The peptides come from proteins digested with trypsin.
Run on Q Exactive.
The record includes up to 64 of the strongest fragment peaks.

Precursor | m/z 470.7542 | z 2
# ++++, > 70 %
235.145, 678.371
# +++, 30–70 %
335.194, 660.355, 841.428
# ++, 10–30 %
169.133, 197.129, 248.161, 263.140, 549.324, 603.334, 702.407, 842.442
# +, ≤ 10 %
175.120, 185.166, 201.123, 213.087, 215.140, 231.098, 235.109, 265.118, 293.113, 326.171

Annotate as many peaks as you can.
y2: 248.16
y3: 335.19
y5: 549.32
y6: 678.37
y7: 841.43
b2: 263.14
y6-H2O: 660.36
a2: 235.15
TI-H2O internal: 197.13
IS internal: 201.12
ET-H2O internal: 213.09
TI internal: 215.14
ET internal: 231.10
YE-CO internal: 265.12
YE internal: 293.11

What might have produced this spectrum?
VYETISTK
Match probability: 99%